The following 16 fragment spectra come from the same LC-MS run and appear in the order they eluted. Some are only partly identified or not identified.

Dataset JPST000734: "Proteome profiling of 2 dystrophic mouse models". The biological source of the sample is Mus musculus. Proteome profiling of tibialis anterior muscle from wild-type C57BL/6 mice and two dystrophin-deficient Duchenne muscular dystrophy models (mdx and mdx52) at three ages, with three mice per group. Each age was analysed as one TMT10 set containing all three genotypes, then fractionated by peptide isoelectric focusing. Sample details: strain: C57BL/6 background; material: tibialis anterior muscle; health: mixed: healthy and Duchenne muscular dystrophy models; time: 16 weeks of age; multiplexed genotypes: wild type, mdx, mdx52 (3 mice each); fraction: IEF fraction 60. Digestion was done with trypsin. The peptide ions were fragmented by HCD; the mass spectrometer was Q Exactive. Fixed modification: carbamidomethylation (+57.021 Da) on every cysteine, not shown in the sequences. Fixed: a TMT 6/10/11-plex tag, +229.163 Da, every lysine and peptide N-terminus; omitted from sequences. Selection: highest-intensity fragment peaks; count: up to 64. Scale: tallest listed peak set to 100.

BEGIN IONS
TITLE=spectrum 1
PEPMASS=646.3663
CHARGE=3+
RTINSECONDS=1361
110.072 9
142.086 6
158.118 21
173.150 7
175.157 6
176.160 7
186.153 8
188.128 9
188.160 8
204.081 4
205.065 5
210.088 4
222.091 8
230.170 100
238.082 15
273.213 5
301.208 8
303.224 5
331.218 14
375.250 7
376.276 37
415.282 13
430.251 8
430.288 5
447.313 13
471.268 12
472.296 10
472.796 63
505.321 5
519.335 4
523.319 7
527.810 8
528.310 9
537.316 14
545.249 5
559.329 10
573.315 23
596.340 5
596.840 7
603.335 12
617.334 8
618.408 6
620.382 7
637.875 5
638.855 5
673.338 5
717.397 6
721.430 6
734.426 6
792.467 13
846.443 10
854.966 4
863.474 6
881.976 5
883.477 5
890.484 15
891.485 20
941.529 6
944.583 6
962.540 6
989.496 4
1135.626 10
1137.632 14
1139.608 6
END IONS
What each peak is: 376.276 = y1; 519.335 = y2; 620.382 = y3; 721.430 = y4; 792.467 = y5; 301.208 = b1; 430.251 = b2; 673.338 = b4; 573.315 = b6^2+; 273.213 = a1; 230.170 = whole tag
Call: AENEKDATTE(+14.02)K
Confidence: fairly high

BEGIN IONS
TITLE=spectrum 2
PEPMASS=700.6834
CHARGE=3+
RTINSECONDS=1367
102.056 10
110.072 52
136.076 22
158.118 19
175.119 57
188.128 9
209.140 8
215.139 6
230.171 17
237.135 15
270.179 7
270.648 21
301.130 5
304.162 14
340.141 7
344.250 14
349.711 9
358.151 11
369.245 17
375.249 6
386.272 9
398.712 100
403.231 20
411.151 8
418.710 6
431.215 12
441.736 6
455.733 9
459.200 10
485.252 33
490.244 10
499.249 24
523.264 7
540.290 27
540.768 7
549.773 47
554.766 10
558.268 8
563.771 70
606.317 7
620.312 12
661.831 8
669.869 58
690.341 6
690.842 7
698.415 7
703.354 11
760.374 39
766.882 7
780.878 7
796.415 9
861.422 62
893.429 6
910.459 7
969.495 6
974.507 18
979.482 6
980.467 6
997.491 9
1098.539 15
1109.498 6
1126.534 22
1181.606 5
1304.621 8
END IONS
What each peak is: 175.119 = y1; 304.162 = y2; 403.231 = y3; 540.290 = y4; 270.648 = y4^2+; 703.354 = y5; 760.374 = y6; 861.422 = y7; 431.215 = y7^2+; 974.507 = y8; 1304.621 = y12; 386.272 = b1; 796.415 = b5; 398.712 = b5^2+; 910.459 = b7; 455.733 = b7^2+; 997.491 = b8; 499.249 = b8^2+; 1126.534 = b9; 563.771 = b9^2+; 620.312 = b10^2+; 780.878 = b13^2+; 523.264 = y4-NH3; 418.710 = b6-NH3^2+; 893.429 = b7-NH3; 979.482 = b8-H2O; 980.467 = b8-NH3; 490.244 = b8-H2O^2+; 1109.498 = b9-NH3; 554.766 = b9-H2O^2+; 661.831 = b11-H2O^2+; 690.341 = b12-H2O^2+; 969.495 = a8; 1098.539 = a9; 209.140 = HV-CO internal; 215.139 = IT internal; 237.135 = HV internal; 301.130 = YH internal; 358.151 = GYH internal; 411.151 = PTD(-18.01)D internal; 459.200 = TGYH internal; 102.056 = immonium E; 110.072 = immonium H; 136.076 = immonium Y; 230.171 = whole tag; 690.842 = b12-H2O^2+ iso1
Call: RPTD(-18.01)DGGSEITGYHVER
Confidence: low
Close rivals: RPTDD(-18.01)GGSEITGYHVER (low); RPT(-18.01)DDGGSEITGYHVER (very low)
Same sequence; the site is what is uncertain.

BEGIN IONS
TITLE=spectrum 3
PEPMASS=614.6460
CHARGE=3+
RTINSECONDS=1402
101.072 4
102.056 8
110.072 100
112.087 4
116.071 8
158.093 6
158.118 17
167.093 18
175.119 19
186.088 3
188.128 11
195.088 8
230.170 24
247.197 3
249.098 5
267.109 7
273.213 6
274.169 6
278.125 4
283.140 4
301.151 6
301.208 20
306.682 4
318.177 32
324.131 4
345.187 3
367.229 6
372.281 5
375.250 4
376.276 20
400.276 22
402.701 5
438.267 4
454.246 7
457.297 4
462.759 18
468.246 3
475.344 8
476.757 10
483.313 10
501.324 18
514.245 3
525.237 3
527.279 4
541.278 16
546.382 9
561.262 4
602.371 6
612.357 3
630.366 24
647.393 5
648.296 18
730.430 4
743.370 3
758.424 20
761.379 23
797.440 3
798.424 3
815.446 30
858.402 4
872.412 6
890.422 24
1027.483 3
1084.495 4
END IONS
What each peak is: 175.119 = y1; 318.177 = y2; 561.262 = y4; 648.296 = y5; 761.379 = y6; 890.422 = y7; 1027.483 = y8; 514.245 = y8^2+; 1084.495 = y9; 301.208 = b1; 400.276 = b2; 501.324 = b3; 630.366 = b4; 758.424 = b5; 815.446 = b6; 476.757 = b7^2+; 541.278 = b8^2+; 158.093 = y1-NH3; 301.151 = y2-NH3; 743.370 = y6-H2O; 872.412 = y7-H2O; 483.313 = b3-H2O; 612.357 = b4-H2O; 797.440 = b6-H2O; 798.424 = b6-NH3; 468.246 = b7-NH3^2+; 273.213 = a1; 372.281 = a2; 602.371 = a4; 730.430 = a5; 167.093 = GH-CO internal; 186.088 = QG internal; 195.088 = GH internal; 249.098 = HE-H2O internal; 267.109 = HE internal; 324.131 = GHE internal; 101.072 = immonium Q; 102.056 = immonium E; 110.072 = immonium H; 112.087 = immonium R-NH3; 230.170 = whole tag
Call: AVTEQGHELSNEE(+14.02)R
Confidence: fairly high

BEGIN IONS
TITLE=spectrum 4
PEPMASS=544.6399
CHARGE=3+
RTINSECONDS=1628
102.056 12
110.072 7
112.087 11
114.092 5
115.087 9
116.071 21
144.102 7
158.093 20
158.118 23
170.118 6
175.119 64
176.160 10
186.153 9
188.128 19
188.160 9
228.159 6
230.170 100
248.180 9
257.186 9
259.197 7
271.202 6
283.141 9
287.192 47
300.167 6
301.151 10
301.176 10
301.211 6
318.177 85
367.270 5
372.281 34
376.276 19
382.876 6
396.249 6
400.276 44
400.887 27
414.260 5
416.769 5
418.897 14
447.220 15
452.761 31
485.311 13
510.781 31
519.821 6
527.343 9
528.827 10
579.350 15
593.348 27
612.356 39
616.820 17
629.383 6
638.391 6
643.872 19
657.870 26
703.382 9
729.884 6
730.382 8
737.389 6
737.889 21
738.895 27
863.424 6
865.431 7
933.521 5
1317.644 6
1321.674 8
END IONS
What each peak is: 175.119 = y1; 318.177 = y2; 447.220 = y3; 510.781 = y6^2+; 616.820 = y8^2+; 287.192 = b1; 400.276 = b2; 612.356 = b4; 485.311 = b5^2+; 528.827 = b6^2+; 593.348 = b7^2+; 657.870 = b8^2+; 158.093 = y1-NH3; 300.167 = y2-H2O; 301.151 = y2-NH3; 519.821 = b6-H2O^2+; 259.197 = a1; 372.281 = a2; 703.382 = KSEE internal; 102.056 = immonium E; 112.087 = immonium R-NH3; 230.170 = whole tag
Call: GLPDKSEEE(+14.02)R
Confidence: fairly high

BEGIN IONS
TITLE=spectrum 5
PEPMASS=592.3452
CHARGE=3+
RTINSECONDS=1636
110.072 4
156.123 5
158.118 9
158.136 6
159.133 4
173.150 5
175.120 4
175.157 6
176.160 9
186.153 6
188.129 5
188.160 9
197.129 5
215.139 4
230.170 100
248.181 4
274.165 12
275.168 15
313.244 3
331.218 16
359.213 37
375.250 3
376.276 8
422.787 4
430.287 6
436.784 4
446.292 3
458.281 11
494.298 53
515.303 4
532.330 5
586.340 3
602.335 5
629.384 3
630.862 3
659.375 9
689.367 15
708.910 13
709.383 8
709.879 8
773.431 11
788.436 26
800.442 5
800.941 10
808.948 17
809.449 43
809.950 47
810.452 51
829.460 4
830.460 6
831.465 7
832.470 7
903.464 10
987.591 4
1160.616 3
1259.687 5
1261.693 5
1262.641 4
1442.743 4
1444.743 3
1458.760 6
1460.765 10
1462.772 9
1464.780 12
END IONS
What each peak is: 376.276 = y1; 602.335 = y3; 689.367 = y4; 788.436 = y5; 903.464 = y6; 630.862 = y7^2+; 659.375 = y8^2+; 708.910 = y9^2+; 359.213 = b1; 458.281 = b2; 515.303 = b3; 436.784 = b4^2+; 987.591 = b5; 494.298 = b5^2+; 331.218 = a1; 430.287 = a2; 586.340 = precursor-H2O^3+; 629.384 = VGKD internal; 230.170 = whole tag
Call: EVGKDVSD(-18.01)EK
Confidence: medium
Close rivals: EVGKDVSDE(-18.01)K (very low)
Same sequence; the site is what is uncertain.

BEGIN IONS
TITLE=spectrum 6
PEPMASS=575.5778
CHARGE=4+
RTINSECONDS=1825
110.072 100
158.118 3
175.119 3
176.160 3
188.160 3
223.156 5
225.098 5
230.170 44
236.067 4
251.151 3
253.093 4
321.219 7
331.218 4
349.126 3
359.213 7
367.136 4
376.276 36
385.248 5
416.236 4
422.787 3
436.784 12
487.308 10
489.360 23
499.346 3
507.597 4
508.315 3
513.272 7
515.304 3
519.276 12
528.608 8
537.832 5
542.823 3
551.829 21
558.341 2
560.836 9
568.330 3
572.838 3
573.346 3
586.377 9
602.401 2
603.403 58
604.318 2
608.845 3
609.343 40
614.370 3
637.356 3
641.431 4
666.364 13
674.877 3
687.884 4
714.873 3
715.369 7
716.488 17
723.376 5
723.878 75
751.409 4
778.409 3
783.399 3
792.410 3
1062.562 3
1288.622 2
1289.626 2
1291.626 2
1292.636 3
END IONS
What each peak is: 376.276 = y1; 489.360 = y2; 603.403 = y3; 716.488 = y4; 359.213 = b1; 416.236 = b2; 515.304 = b3; 436.784 = b4^2+; 487.308 = b5^2+; 551.829 = b6^2+; 609.343 = b7^2+; 666.364 = b8^2+; 723.878 = b9^2+; 792.410 = b10^2+; 528.608 = b10^3+; 604.318 = b12^3+; 586.377 = y3-NH3; 542.823 = b6-H2O^2+; 714.873 = b9-H2O^2+; 715.369 = b9-NH3^2+; 783.399 = b10-H2O^2+; 331.218 = a1; 223.156 = HI-CO internal; 225.098 = DH-CO internal; 251.151 = HI internal; 253.093 = DH internal; 367.136 = NDH internal; 110.072 = immonium H; 230.170 = whole tag
Call: EGVKTEN(+0.98)NDHINLK
Confidence: medium
Close rivals: EGVKTENN(+0.98)DHINLK (very low)
Same sequence; the site is what is uncertain.

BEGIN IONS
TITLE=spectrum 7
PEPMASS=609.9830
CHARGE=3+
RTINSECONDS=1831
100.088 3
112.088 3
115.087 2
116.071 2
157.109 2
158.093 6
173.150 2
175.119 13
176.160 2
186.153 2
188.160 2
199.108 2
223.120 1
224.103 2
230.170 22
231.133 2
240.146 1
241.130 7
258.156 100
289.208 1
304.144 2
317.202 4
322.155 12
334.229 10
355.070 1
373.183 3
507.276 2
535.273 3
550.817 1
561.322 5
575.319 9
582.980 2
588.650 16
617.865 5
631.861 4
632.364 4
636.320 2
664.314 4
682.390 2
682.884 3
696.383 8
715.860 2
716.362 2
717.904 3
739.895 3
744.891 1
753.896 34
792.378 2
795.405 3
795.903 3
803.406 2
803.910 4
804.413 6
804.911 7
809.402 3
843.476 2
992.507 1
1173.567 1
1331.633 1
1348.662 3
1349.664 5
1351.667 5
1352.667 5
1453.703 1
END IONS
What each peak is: 175.119 = y1; 322.155 = y2; 317.202 = b1; 535.273 = b2; 664.314 = b3; 792.378 = b4; 575.319 = b5^2+; 631.861 = b6^2+; 696.383 = b7^2+; 753.896 = b8^2+; 157.109 = y1-H2O; 158.093 = y1-NH3; 258.156 = y2-CH4SO; 304.144 = y2-H2O; 373.183 = y3-CH4SO; 744.891 = b8-H2O^2+; 289.208 = a1; 507.276 = a2; 636.320 = a3; 588.650 = precursor-CH4SO^3+; 112.088 = immonium R-NH3; 230.170 = whole tag; 632.364 = b6^2+ iso1
Call: SW(+31.99)EQKLEDM(+15.99)R
Confidence: fairly high

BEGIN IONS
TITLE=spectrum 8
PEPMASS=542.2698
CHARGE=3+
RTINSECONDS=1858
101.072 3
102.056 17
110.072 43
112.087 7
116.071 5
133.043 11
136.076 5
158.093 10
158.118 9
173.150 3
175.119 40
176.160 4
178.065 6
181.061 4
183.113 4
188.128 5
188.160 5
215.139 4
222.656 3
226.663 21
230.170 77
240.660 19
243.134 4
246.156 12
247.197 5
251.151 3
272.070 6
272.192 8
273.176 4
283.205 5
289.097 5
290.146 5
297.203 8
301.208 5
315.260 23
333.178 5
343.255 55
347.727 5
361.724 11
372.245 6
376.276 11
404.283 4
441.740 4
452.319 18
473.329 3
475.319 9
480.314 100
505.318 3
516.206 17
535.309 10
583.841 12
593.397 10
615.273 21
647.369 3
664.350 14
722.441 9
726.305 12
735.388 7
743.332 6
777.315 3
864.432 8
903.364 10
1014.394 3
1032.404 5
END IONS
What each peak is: 175.119 = y1; 290.146 = y2; 516.206 = y4; 615.273 = y5; 743.332 = y6; 903.364 = y7; 1032.404 = y8; 343.255 = b1; 480.314 = b2; 240.660 = b2^2+; 593.397 = b3; 297.203 = b3^2+; 722.441 = b4; 361.724 = b4^2+; 441.740 = b5^2+; 158.093 = y1-NH3; 726.305 = y6-NH3; 1014.394 = y8-H2O; 315.260 = a1; 452.319 = a2; 215.139 = LE-CO internal; 243.134 = LE internal; 251.151 = HL internal; 289.097 = CQ internal; 101.072 = immonium Q; 102.056 = immonium E; 110.072 = immonium H; 112.087 = immonium R-NH3; 133.043 = immonium C(cam); 230.170 = whole tag
Call: IHLECQVD(-18.01)EDR
Confidence: medium
Close rivals: IHLECQVDE(-18.01)DR (very low)
Same sequence; the site is what is uncertain.

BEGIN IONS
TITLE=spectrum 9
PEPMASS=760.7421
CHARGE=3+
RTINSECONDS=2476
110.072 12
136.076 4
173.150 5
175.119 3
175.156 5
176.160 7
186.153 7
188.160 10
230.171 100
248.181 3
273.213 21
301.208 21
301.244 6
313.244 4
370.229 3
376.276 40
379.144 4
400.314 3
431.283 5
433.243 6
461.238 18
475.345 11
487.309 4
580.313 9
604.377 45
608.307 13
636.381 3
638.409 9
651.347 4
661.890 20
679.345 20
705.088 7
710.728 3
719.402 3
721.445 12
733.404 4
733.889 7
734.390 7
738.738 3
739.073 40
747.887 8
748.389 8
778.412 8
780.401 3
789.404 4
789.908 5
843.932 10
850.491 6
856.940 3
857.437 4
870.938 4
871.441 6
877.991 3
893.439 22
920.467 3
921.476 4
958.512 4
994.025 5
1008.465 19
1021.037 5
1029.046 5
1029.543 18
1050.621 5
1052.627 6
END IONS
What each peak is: 376.276 = y1; 475.345 = y2; 638.409 = y3; 636.381 = y6^2+; 301.208 = b1; 461.238 = b2; 608.307 = b3; 679.345 = b4; 778.412 = b5; 893.439 = b6; 1008.465 = b7; 747.887 = b9^2+; 721.445 = y4-CH4SO; 850.491 = y5-CH4SO; 604.377 = y6-CH4SO^2+; 273.213 = a1; 433.243 = a2; 580.313 = a3; 651.347 = a4; 739.073 = precursor-CH4SO^3+; 379.144 = CFA internal; 136.076 = immonium Y; 230.171 = whole tag; 748.389 = b9^2+ iso1
Call: ACFAVDDKEM(+15.99)YVK selected as M+1
Confidence: high

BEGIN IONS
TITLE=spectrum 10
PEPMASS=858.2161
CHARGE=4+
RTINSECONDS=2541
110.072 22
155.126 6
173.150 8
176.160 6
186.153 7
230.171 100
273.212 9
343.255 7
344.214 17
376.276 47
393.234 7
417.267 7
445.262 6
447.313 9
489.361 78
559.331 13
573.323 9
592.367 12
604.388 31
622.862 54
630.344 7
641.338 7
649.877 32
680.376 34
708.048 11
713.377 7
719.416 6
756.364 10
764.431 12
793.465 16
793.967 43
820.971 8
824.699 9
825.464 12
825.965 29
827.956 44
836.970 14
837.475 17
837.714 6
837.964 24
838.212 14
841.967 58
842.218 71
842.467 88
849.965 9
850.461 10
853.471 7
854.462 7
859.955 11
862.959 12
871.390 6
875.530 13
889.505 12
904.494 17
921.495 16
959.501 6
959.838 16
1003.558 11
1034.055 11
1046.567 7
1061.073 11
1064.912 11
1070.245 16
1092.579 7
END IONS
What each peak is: 376.276 = y1; 489.361 = y2; 604.388 = y3; 719.416 = y4; 904.494 = y6; 622.862 = y9^2+; 680.376 = y10^2+; 862.959 = y13^2+; 1034.055 = y16^2+; 344.214 = b1; 445.262 = b2; 573.323 = b3; 630.344 = b4; 921.495 = b12^2+; 713.377 = b5-CH4SO; 417.267 = a2; 841.967 = precursor-CH4SO^4+; 853.471 = precursor-H2O^4+; 110.072 = immonium H; 230.171 = whole tag; 842.218 = precursor-CH4SO^4+ iso1; 842.467 = precursor-CH4SO^4+ iso2
Call: NTQGM(+15.99)LKDTQLHLDDALRGQDDLK selected as M+1
Confidence: high

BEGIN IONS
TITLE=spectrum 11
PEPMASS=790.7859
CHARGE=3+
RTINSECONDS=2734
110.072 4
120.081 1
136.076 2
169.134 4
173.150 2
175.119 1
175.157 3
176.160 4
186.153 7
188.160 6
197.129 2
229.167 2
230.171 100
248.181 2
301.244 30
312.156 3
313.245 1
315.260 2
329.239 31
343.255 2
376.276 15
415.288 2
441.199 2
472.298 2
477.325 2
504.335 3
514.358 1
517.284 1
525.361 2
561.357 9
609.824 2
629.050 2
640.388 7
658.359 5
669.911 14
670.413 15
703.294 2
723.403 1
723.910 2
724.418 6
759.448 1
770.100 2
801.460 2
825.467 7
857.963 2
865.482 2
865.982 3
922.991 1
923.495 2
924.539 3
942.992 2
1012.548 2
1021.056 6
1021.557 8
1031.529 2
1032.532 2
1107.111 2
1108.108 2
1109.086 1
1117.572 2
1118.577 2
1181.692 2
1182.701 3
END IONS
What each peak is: 376.276 = y1; 504.335 = y2; 561.357 = y3; 724.418 = y4; 825.467 = y5; 924.539 = y6; 669.911 = y8^2+; 865.482 = y11^2+; 922.991 = y12^2+; 1021.056 = y14^2+; 329.239 = b1; 525.361 = b3; 640.388 = b4; 1031.529 = b7; 723.403 = b9^2+; 1012.548 = y14-NH3^2+; 301.244 = a1; 312.156 = PVD internal; 441.199 = PVDE internal; 514.358 = GKV internal; 703.294 = PVDEFD internal; 120.081 = immonium F; 136.076 = immonium Y; 230.171 = whole tag; 670.413 = y8^2+ iso1; 723.910 = b9^2+ iso1; 865.982 = y11^2+ iso1; 923.495 = y12^2+ iso1; 1021.557 = y14^2+ iso1; 1032.532 = b7 iso1
Call: VPVDEFDGKVTYGQK selected as M+1
Confidence: high

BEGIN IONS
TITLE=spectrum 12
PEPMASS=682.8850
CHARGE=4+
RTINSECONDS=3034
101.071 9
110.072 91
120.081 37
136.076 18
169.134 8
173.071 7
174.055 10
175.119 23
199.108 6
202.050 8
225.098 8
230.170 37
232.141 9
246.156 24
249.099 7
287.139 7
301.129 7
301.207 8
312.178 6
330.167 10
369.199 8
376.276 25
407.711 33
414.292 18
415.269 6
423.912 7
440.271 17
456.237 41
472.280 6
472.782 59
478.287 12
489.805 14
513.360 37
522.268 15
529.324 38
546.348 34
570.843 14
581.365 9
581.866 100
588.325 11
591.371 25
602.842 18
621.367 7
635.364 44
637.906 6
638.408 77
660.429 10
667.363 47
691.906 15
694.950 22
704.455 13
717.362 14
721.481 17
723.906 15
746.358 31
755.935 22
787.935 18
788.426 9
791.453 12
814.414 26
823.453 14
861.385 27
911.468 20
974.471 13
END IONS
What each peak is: 376.276 = y1; 246.156 = y2^2+; 588.325 = y3; 717.362 = y4; 814.414 = y5; 407.711 = y5^2+; 911.468 = y6; 456.237 = y6^2+; 440.271 = b3^2+; 489.805 = b4^2+; 546.348 = b5^2+; 581.866 = b6^2+; 638.408 = b7^2+; 694.950 = b8^2+; 301.129 = YH internal; 110.072 = immonium H; 136.076 = immonium Y; 230.170 = whole tag
Call: KYEVLALLYHEPPED(-18.01)DK
Confidence: low
Close rivals: KYEVLALLYHEPPEDD(-18.01)K (low)
Same sequence; the site is what is uncertain.

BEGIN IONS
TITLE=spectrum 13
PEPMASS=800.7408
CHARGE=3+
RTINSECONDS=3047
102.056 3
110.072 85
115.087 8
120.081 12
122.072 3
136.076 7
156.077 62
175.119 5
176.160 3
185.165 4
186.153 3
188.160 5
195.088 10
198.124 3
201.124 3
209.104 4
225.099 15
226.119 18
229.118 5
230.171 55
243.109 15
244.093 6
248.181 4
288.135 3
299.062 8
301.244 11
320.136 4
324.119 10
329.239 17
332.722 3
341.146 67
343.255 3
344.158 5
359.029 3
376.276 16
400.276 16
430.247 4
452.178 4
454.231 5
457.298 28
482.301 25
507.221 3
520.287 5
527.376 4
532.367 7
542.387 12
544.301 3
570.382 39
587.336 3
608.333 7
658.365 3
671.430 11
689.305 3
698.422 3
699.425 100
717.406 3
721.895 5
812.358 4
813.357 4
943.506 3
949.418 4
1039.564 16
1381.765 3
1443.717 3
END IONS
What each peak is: 156.077 = y1; 243.109 = y2; 344.158 = y3; 507.221 = y4; 812.358 = y7; 949.418 = y8; 329.239 = b1; 400.276 = b2; 457.298 = b3; 570.382 = b4; 699.425 = b5; 1039.564 = b8; 225.099 = y2-H2O; 301.244 = a1; 542.387 = a4; 671.430 = a5; 195.088 = HG internal; 198.124 = PQ-CO internal; 201.124 = DL-CO internal; 209.104 = AH internal; 226.119 = PQ internal; 229.118 = DL internal; 244.093 = QD internal; 341.146 = PQD internal; 454.231 = PQDL internal; 102.056 = immonium E; 110.072 = immonium H; 120.081 = immonium F; 136.076 = immonium Y; 230.171 = whole tag; 813.357 = y7 iso1
Call: VAGLEPQDLVEAHGTFYTSH
Confidence: high

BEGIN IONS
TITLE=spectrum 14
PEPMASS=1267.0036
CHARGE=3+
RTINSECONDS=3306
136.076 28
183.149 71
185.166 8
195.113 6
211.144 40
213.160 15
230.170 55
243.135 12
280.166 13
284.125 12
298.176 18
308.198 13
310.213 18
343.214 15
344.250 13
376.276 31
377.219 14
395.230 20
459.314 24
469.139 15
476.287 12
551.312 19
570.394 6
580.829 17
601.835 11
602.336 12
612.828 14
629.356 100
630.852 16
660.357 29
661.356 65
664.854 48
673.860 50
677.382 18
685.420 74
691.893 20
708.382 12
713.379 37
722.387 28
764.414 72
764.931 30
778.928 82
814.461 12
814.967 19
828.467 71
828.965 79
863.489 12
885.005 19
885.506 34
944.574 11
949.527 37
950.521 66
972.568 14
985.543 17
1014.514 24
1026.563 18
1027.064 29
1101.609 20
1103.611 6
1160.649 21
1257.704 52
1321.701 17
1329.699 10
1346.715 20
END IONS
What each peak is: 376.276 = y1; 1014.514 = y6; 612.828 = y8^2+; 1321.701 = y9; 661.356 = y9^2+; 570.394 = b3; 685.420 = b4; 343.214 = b4^2+; 972.568 = b7; 1101.609 = b8; 551.312 = b8^2+; 601.835 = b9^2+; 1346.715 = b11; 673.860 = b11^2+; 722.387 = b12^2+; 778.928 = b13^2+; 828.467 = b14^2+; 885.005 = b15^2+; 949.527 = b16^2+; 459.314 = y2-CH4SO; 677.382 = y3-CH4SO; 764.414 = y4-CH4SO; 863.489 = y5-CH4SO; 950.521 = y6-CH4SO; 1160.649 = y8-CH4SO; 580.829 = y8-CH4SO^2+; 1257.704 = y9-CH4SO; 629.356 = y9-CH4SO^2+; 664.854 = b11-H2O^2+; 713.379 = b12-H2O^2+; 1026.563 = b18-H2O^2+; 1027.064 = b18-NH3^2+; 944.574 = a7; 183.149 = PI-CO internal; 185.166 = IV-CO internal; 195.113 = PP internal; 211.144 = PI internal; 213.160 = IV internal; 243.135 = LE internal; 280.166 = SPI-H2O internal; 298.176 = SPI internal; 308.198 = PPI internal; 310.213 = PIV internal; 395.230 = PPIS internal; 136.076 = immonium Y; 230.170 = whole tag; 602.336 = b9^2+ iso1; 828.965 = b14^2+ iso1; 885.506 = b15^2+ iso1
Call: RLADTSVETGSPIVLEATYSGTPPISVSW(+31.99)M(+15.99)K
Confidence: fairly high

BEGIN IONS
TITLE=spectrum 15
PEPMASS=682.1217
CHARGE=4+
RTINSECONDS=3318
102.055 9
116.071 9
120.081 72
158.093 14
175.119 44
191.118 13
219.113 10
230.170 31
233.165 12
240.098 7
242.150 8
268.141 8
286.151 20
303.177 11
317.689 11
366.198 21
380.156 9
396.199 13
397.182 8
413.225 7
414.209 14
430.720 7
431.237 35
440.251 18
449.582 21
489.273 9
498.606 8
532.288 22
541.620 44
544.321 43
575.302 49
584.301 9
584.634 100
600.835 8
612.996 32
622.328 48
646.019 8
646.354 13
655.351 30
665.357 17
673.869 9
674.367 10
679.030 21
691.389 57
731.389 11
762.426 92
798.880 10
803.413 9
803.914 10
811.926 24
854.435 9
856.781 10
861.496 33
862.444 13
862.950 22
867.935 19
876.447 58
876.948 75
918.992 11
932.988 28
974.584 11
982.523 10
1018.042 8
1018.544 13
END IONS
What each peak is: 175.119 = y1; 303.177 = y2; 431.237 = y3; 544.321 = y4; 691.389 = y5; 762.426 = y6; 861.496 = y7; 974.584 = y8; 731.389 = b4; 366.198 = b4^2+; 430.720 = b5^2+; 673.869 = b7^2+; 449.582 = b7^3+; 498.606 = b8^3+; 811.926 = b9^2+; 541.620 = b9^3+; 876.447 = b10^2+; 584.634 = b10^3+; 932.988 = b11^2+; 622.328 = b11^3+; 982.523 = b12^2+; 655.351 = b12^3+; 1018.042 = b13^2+; 679.030 = b13^3+; 158.093 = y1-NH3; 286.151 = y2-NH3; 413.225 = y3-H2O; 414.209 = y3-NH3; 674.367 = y5-NH3; 600.835 = b6-NH3^2+; 665.357 = b7-NH3^2+; 803.413 = b9-NH3^2+; 867.935 = b10-NH3^2+; 191.118 = AF-CO internal; 219.113 = AF internal; 242.150 = IQ internal; 102.055 = immonium E; 120.081 = immonium F; 230.170 = whole tag; 803.914 = b9-NH3^2+ iso1; 876.948 = b10^2+ iso1; 1018.544 = b13^2+ iso1
Call: SE(+14.02)RDEKEFEELVAFIQQR
Confidence: low
Close rivals: SERD(+14.02)EKEFEELVAFIQQR (very low); SER(+14.02)DEKEFEELVAFIQQR (very low)
Same sequence; the site is what is uncertain.

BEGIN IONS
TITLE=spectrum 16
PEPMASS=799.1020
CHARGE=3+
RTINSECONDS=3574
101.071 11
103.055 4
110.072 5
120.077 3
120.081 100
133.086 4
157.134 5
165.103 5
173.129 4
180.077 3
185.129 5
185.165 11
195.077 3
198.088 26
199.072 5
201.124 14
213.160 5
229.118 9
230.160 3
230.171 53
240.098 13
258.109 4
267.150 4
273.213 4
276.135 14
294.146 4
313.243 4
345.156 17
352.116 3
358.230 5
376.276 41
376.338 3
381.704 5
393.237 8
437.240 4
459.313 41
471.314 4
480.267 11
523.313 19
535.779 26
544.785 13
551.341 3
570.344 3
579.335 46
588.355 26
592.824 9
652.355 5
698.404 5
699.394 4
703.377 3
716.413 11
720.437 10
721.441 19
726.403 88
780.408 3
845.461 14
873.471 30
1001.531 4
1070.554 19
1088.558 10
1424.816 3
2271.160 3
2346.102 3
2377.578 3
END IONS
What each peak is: 376.276 = y1; 523.313 = y2; 652.355 = y3; 780.408 = y4; 393.237 = b1; 480.267 = b2; 579.335 = b3; 726.403 = b4; 873.471 = b5; 1001.531 = b6; 1088.558 = b7; 459.313 = y2-CH4SO; 588.355 = y3-CH4SO; 716.413 = y4-CH4SO; 381.704 = y4-H2O^2+; 845.461 = y5-CH4SO; 1070.554 = b7-H2O; 551.341 = a3; 698.404 = a4; 157.134 = LA-CO internal; 173.129 = SL-CO internal; 185.129 = LA internal; 185.165 = IV-CO internal; 201.124 = SL internal; 213.160 = IV internal; 229.118 = VE internal; 240.098 = EQ-H2O internal; 258.109 = EQ internal; 276.135 = FQ internal; 101.071 = immonium Q; 120.081 = immonium F; 230.171 = whole tag
Call: YSVFFQSLAIVEQEM(+15.99)K selected as M+2
Confidence: high